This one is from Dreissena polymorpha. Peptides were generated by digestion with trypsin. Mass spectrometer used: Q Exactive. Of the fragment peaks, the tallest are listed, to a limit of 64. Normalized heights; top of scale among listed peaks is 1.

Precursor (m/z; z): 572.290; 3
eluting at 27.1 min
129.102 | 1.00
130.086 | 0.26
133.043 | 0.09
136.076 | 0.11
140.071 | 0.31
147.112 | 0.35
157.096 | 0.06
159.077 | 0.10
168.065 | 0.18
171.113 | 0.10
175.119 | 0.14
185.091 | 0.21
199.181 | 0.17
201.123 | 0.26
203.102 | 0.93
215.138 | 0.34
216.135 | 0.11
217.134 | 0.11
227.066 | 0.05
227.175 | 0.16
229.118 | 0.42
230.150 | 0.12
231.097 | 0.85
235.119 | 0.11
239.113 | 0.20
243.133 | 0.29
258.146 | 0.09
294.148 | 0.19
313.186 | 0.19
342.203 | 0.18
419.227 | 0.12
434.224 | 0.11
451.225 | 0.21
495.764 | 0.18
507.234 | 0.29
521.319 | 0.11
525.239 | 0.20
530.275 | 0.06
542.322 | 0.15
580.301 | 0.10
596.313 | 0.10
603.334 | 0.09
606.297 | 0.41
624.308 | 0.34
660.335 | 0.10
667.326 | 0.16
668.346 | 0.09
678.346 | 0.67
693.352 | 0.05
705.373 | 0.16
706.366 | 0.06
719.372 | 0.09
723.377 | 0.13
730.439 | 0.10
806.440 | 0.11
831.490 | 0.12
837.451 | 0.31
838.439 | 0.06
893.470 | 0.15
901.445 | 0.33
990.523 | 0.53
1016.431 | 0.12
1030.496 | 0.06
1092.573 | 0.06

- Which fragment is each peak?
  129.102 [y1-H2O] | 130.086 [y1-NH3] | 147.112 [y1] | 203.102 [a2] | 230.150 [y2-CH4SO] | 231.097 [b2] | 294.148 [y2] | 342.203 [internal VEL] | 419.227 [y7-CH4SO^2] | 451.225 [y7^2] | 507.234 [y8-NH3^2] | 530.275 [y4] | 603.334 [y5-CH4SO] | 693.352 [y11^2] | 837.451 [y7-CH4SO] | 901.445 [y7] | 1030.496 [y8]

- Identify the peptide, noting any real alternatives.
  TEVELLEPHHHVM(+15.99)K
Certainty: 99%
Alternative assignments: n/a

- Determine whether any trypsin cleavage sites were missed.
  No, none.

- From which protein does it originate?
  Glycogen [starch] synthase (DPMN_010027, A0A9D4N0R5), residues 35 to 48.

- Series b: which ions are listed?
  b2.